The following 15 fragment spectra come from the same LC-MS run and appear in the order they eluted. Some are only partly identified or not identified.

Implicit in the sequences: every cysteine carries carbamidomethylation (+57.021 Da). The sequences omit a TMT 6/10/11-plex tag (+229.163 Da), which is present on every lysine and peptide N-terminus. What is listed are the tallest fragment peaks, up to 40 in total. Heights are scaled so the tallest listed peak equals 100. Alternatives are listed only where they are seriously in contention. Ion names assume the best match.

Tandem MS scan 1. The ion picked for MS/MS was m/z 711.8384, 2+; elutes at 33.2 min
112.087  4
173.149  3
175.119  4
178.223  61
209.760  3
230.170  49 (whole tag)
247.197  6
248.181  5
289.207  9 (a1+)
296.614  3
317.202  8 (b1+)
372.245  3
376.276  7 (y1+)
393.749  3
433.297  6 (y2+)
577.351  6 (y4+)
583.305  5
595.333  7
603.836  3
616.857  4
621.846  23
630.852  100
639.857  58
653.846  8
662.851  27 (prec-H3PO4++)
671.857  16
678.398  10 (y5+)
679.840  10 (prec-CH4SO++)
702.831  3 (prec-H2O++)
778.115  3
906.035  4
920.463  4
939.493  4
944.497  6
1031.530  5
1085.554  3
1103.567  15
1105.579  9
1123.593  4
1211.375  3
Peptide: SM[Oxidation]NS[Phospho]TGSGK (85%)
Bond coverage: 5 of 8
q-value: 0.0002
Source protein: Protein ITPRID2 (Itprid2, Q922B9)
Residues: 151-159
Order not shown by the fragments: M2-S4, G6-S7

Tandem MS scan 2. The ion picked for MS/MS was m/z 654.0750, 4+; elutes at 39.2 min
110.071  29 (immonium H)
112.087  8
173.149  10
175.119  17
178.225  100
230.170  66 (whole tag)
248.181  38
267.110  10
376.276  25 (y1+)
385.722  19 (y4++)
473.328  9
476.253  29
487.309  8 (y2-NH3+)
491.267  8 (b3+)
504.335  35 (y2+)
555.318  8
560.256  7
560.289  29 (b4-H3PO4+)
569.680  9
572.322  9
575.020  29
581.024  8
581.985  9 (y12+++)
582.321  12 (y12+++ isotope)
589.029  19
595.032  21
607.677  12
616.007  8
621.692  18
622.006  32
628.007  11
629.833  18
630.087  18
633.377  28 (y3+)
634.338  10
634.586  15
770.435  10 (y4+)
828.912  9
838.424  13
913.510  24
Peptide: SSSS[Phospho]PDGSKGQESAHEQK (75%); SSSSPDGS[Phospho]KGQESAHEQK (5%); SSSSPDGSKGQES[Phospho]AHEQK (5%)
The site of the modification is ambiguous.
Source protein: Ribonuclease H1 (Rnaseh1, O70338)
Residues: 73-90

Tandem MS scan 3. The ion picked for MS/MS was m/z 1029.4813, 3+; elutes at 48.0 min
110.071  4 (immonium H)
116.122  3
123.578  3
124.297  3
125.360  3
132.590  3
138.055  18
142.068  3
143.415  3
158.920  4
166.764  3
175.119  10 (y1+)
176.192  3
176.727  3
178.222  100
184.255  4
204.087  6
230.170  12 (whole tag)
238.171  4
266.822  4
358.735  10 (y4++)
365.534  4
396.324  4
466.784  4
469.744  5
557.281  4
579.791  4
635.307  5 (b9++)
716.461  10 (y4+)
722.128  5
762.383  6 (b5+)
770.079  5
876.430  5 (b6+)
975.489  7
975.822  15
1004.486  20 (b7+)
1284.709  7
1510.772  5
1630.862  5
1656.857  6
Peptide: STQSENQHQGAQDTSDLM[Oxidation]S[Phospho]PSKR (70%); STQSENQHQGAQDTS[Phospho]DLM[Oxidation]SPSKR (10%); STQSENQHQGAQDT[Phospho]SDLM[Oxidation]SPSKR (10%)
The site of the modification is ambiguous.
Source protein: Integrator complex subunit 10 (Ints10, Q8K2A7)
Residues: 213-235

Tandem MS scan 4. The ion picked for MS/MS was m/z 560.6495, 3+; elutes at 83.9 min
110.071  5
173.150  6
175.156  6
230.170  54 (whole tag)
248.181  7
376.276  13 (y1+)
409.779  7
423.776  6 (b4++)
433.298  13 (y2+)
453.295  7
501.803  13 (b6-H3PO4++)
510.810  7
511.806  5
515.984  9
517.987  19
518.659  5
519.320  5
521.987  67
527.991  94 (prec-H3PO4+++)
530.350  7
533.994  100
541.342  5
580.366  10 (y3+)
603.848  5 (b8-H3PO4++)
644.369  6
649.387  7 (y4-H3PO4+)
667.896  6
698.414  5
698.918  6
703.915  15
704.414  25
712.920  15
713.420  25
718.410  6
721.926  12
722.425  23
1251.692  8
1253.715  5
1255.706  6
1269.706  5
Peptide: TKGTSS[Phospho]FGK (80%); TKGTS[Phospho]SFGK (15%)
The site of the modification is ambiguous.
Source protein: Large ribosomal subunit protein eL37 (Rpl37, Q9D823)
Residues: 2-10

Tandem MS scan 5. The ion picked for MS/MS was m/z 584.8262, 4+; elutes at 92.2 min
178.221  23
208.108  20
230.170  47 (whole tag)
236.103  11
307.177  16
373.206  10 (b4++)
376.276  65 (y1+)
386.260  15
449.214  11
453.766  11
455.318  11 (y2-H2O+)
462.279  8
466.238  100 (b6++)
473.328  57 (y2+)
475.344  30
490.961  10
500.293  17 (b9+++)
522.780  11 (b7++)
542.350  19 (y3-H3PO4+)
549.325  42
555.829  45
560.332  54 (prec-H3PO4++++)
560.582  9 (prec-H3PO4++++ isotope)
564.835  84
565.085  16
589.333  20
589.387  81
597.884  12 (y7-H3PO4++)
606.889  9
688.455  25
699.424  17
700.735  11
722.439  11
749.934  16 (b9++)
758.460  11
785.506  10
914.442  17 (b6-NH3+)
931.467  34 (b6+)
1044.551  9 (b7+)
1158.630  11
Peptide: ERTEADLPKPTS[Phospho]PK (95%)
Bond coverage: 6 of 13
Order not shown by the fragments: E1-E4, A5-D6, P8-K9, P10-S12

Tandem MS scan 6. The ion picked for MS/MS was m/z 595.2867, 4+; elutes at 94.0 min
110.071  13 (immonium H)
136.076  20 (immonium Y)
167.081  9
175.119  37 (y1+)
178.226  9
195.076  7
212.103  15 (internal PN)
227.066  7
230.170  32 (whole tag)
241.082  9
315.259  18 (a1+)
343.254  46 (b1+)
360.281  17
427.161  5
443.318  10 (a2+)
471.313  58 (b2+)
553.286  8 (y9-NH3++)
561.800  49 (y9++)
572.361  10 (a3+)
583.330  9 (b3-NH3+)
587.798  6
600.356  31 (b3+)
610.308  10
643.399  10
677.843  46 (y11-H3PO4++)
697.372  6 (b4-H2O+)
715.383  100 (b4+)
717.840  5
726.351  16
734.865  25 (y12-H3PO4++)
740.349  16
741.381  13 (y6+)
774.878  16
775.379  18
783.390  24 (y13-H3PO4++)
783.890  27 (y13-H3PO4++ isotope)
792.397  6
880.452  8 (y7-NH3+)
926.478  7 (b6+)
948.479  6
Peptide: LQEDPNYS[Phospho]PQRFPNAHR (99%)
Bond coverage: 8 of 16
Source protein: Large proline-rich protein BAG6 (Bag6, Q9Z1R2)
Residues: 1132-1148
Order not shown by the fragments: P5-N6, Y7-S8, P9-R11, F12-H16

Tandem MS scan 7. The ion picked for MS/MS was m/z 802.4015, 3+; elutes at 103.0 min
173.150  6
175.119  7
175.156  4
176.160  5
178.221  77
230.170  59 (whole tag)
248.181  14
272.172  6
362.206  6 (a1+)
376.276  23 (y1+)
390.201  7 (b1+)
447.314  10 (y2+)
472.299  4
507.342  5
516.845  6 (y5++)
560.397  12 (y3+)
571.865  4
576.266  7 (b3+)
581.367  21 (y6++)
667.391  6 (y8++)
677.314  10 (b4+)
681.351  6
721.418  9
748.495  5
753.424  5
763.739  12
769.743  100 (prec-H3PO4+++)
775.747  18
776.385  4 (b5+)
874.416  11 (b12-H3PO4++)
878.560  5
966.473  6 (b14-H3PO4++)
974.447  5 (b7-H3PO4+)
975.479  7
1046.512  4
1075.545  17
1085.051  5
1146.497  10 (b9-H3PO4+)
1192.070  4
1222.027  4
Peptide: CGETVES[Phospho]GDEKDLAK (99%)
Bond coverage: 10 of 14
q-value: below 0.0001
Source protein: Lariat debranching enzyme (Dbr1, Q923B1)
Residues: 499-513
Order not shown by the fragments: G2-E3, E6-S7, G8-D9, K11-D12

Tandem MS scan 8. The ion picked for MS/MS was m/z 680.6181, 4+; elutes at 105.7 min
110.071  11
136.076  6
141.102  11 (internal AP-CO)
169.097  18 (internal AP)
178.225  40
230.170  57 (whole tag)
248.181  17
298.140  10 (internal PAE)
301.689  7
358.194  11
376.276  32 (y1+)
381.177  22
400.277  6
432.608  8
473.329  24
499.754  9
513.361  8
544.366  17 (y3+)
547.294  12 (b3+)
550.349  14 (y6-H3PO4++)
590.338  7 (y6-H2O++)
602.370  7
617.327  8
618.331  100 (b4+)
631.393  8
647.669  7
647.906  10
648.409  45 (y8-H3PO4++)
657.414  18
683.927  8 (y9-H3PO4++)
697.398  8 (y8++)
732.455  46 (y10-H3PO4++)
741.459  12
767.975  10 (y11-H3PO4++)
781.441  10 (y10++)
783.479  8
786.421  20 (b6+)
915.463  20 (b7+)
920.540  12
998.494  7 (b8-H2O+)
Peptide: SETAPAETAAPAPVEKS[Phospho]PAK (99%)
Bond coverage: 8 of 19
Order not shown by the fragments: S1-T3, P5-A6, T8-A10, P11-A12, P13-S17, P18-A19

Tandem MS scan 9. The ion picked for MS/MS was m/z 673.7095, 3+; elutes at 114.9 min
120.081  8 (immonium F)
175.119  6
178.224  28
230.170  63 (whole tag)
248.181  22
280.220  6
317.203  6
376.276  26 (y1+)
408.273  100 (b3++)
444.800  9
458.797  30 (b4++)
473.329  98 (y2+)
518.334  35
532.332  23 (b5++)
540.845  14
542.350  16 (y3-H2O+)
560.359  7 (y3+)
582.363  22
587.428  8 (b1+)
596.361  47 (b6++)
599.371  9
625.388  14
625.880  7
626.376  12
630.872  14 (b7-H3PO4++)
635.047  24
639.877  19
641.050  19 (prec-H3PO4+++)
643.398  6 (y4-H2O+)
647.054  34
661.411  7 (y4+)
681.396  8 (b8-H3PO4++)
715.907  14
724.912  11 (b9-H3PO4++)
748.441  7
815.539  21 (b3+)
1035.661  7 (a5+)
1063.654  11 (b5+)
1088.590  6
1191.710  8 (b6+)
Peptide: KLDTFQS[Phospho]TSPK (90%); KLDTFQST[Phospho]SPK (5%)
The site of the modification is ambiguous.
Bond coverage: 9 of 10
Source protein: ATP-dependent RNA helicase DDX24 (Ddx24, Q9ESV0)
Residues: 162-172
Order not shown by the fragments: L2-D3

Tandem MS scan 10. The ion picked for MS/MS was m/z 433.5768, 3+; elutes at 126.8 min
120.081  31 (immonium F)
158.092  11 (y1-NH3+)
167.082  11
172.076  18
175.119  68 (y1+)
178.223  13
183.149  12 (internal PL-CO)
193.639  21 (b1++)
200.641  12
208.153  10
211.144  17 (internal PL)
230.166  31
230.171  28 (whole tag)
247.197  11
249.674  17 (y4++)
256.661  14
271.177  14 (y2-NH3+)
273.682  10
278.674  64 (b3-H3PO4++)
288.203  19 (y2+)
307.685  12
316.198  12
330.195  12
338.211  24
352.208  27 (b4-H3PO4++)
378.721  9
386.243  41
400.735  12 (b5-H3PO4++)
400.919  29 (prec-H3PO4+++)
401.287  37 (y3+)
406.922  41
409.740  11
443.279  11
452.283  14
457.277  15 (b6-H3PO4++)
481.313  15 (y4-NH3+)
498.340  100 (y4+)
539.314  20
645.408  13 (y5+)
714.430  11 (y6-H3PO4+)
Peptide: RTS[Phospho]FPLIR (85%); RT[Phospho]SFPLIR (10%)
The site of the modification is ambiguous.
Bond coverage: 6 of 7
Source protein: SUN domain-containing ossification factor (Suco, Q8C341)
Residues: 1067-1074
Order not shown by the fragments: T2-S3

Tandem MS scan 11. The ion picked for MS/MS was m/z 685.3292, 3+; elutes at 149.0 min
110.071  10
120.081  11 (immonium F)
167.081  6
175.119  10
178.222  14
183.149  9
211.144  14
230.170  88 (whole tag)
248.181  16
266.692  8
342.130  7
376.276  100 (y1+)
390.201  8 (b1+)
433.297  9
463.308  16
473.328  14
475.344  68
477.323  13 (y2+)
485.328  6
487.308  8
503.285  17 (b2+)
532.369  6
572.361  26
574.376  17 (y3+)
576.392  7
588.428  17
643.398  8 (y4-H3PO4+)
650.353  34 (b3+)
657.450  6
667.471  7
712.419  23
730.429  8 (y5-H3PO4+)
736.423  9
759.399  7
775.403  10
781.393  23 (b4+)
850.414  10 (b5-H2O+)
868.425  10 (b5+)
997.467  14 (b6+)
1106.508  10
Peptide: CIFMSETQSS[Phospho]PTK (90%); CIFMSETQS[Phospho]SPTK (5%)
The site of the modification is ambiguous.
Bond coverage: 9 of 12
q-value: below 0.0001
Source protein: E3 SUMO-protein ligase PIAS2 (Pias2, Q8C5D8)
Residues: 490-502
Order not shown by the fragments: T7-S10

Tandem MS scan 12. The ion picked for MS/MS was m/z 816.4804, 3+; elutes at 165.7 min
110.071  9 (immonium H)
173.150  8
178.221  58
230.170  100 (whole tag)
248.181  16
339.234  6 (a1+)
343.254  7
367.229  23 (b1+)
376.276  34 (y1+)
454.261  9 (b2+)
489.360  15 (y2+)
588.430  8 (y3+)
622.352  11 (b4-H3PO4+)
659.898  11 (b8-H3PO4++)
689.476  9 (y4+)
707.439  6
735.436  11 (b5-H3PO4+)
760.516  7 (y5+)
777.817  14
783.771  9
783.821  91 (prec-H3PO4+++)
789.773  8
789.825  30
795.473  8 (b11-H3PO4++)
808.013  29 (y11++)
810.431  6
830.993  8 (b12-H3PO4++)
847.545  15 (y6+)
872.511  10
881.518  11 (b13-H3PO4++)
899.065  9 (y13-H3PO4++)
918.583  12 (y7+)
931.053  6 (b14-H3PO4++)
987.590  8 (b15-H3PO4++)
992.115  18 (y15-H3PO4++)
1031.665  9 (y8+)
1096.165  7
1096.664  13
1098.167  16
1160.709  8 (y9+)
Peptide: HSVS[Phospho]LPKELASATVIK (98%)
Bond coverage: 12 of 15
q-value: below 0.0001
Source protein: MICOS complex subunit Mic27 (Apool, Q78IK4)
Residues: 216-231
Order not shown by the fragments: V3-L5, P6-K7

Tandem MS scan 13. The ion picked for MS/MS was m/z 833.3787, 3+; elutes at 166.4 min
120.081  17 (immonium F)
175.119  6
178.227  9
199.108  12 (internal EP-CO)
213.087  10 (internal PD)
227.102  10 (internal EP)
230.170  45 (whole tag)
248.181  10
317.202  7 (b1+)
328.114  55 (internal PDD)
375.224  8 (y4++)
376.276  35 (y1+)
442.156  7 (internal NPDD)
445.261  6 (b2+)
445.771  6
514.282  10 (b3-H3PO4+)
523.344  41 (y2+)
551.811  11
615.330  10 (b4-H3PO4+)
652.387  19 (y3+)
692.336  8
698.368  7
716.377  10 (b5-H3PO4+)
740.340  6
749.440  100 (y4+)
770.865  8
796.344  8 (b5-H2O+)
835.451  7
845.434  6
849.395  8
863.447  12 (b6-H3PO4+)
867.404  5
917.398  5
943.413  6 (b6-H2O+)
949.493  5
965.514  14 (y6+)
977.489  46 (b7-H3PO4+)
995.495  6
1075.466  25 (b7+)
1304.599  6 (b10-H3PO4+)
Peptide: SQS[Phospho]TTFNPDDMSEPEFK (85%); SQST[Phospho]TFNPDDMSEPEFK (10%)
The site of the modification is ambiguous.
Bond coverage: 8 of 16
Source protein: Liprin-beta-1 (Ppfibp1, Q8C8U0)
Residues: 558-574
Order not shown by the fragments: S3-N7, P8-M11, S12-E13

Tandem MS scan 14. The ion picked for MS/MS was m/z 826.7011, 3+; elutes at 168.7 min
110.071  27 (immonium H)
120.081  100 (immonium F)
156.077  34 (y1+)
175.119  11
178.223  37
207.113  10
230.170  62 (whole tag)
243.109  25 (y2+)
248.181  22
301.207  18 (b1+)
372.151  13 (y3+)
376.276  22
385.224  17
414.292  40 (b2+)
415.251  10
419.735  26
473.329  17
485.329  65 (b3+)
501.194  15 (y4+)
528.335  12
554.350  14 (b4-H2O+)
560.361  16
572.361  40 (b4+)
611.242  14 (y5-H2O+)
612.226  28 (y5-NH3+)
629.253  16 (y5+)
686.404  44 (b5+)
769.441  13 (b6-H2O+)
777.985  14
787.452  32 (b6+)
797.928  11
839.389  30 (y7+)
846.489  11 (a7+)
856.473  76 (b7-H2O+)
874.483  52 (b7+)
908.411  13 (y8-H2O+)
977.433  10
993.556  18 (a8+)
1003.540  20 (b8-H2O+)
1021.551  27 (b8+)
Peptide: ALASNTSFFS[Phospho]GCSPIQEESH (60%); ALASNTSFFSGCS[Phospho]PIQEESH (40%)
The site of the modification is ambiguous.
Source protein: Chromosome-associated kinesin KIF4 (Kif4, P33174)
Residues: 1212-1231

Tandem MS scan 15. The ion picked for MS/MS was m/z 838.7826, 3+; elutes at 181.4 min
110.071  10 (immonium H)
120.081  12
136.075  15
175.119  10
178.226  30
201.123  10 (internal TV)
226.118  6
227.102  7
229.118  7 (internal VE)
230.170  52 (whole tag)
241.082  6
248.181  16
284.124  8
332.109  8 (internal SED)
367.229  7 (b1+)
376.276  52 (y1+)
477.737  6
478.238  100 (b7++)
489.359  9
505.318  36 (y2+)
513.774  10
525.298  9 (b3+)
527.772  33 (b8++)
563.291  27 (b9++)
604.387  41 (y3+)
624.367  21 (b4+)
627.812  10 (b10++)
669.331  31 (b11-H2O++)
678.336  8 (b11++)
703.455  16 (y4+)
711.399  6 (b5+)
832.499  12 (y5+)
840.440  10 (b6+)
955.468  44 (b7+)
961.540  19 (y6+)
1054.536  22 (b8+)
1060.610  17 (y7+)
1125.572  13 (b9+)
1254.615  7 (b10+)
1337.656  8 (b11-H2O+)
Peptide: HSAVSEDVAETVVEEVVEK (99%)
Bond coverage: 17 of 18
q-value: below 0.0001
Source protein: DNA-directed RNA polymerase I subunit RPA43 (Polr1f, Q78WZ7)
Residues: 207-225
Order not shown by the fragments: S2-A3

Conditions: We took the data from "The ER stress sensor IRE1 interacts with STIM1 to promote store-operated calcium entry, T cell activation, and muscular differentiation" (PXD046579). organism=Mus musculus. Phosphoproteomic comparison of IRE1 knockout mouse embryonic fibroblasts with knockout cells re-expressing HA-tagged IRE1, grown in 25 mM glucose medium. Biological replicates of both genotypes were TMT-labelled, pooled and analysed in a single multiplexed run after phosphopeptide enrichment. The sample: strain: mouse embryonic fibroblasts; material: cells; medium: 25 mM glucose medium; extract: Fe-NTA phosphopeptide enrichment; mixed genotypes: IRE1 knockout and IRE1 knockout with IRE1-HA re-expression. Digest: trypsin. Instrument used: Orbitrap Fusion Lumos. Fragmentation used: HCD.